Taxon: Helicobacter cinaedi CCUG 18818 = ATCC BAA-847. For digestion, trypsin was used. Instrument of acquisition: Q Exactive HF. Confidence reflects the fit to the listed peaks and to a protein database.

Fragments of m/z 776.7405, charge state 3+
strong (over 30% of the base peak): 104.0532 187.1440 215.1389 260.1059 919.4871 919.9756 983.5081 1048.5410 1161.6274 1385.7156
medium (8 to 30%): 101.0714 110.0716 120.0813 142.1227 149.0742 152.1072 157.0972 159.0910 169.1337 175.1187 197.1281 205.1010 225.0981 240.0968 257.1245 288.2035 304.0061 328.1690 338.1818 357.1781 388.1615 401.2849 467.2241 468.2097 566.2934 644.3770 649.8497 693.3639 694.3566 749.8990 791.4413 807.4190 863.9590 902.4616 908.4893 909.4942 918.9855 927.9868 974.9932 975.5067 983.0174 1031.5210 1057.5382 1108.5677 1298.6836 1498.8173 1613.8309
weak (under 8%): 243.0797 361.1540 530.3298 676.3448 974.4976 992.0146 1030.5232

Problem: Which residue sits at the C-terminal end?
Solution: Residue: arginine (R).

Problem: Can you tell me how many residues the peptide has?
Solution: Length: 19 residues.

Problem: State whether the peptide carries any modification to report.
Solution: No, there is none to report.

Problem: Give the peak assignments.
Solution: 101.07 is imm(Q), 104.05 is imm(M), 110.07 is imm(H), 120.08 is imm(F), 175.12 is y1+, 187.14 is a2+, 197.13 is b2-H2O+, 215.14 is b2+, 225.10 is int. SH, 257.12 is int. QQ, 260.11 is int. MQ, 288.20 is y2+, 328.17 is b3-H2O+, 338.18 is int. ISH, 357.18 is int. QLD, 361.15 is int. TMQ, 388.16 is int. MQQ, 401.28 is y3+, 467.22 is int. SHIE, 530.33 is y4+, 644.38 is y5+, 649.85 is y10++, 693.36 is y11++, 749.90 is y12++, 791.44 is y6+, 807.42 is y13++, 863.96 is y14++, 902.46 is y7-NH3+, 918.99 is y15-H2O++, 919.49 is y7+, 927.99 is y15++, 983.02 is y16-H2O++, 983.51 is y16-NH3++, 992.01 is y16++, 1030.52 is b9+, 1031.52 is y8-NH3+, 1048.54 is y8+, 1057.54 is y17++, 1161.63 is y9+, 1298.68 is y10+, 1385.72 is y11+, 1498.82 is y12+, 1613.83 is y13+

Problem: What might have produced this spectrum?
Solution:
- LTMQQLDISHIEQFNELLR (near certain)

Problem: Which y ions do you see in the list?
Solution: y1, y2, y3, y4, y5, y6, y7, y8, y9, y10, y11, y12, y13, y14, y15, y16 and y17.